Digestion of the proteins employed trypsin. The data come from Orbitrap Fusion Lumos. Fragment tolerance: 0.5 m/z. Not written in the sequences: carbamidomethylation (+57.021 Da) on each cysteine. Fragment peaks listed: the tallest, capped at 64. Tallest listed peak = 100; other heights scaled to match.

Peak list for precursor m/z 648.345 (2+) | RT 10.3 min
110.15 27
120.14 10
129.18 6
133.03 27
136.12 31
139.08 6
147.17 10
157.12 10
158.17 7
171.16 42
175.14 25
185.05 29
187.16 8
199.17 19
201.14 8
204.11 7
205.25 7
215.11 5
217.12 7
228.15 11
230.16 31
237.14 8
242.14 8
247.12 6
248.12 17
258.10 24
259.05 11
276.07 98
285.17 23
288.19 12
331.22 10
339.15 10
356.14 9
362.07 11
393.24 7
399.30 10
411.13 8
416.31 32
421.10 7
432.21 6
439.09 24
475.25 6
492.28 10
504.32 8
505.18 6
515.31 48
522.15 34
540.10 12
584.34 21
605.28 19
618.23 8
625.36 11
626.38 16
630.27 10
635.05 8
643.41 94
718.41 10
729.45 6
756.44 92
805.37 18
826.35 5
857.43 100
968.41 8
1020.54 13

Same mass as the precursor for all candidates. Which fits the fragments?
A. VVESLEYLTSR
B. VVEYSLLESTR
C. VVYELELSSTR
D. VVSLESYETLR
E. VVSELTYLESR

B fits best.

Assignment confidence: almost certain
Peaks accounted for: Y immonium 136.12; y1-H2O 157.12; a2 171.16; y1 175.14; b2 199.17; y2-H2O 258.10; y2 276.07; y4-NH3 475.25; y4 492.28; y5 605.28; y6 718.41; y7 805.37; y8 968.41; b9 1020.54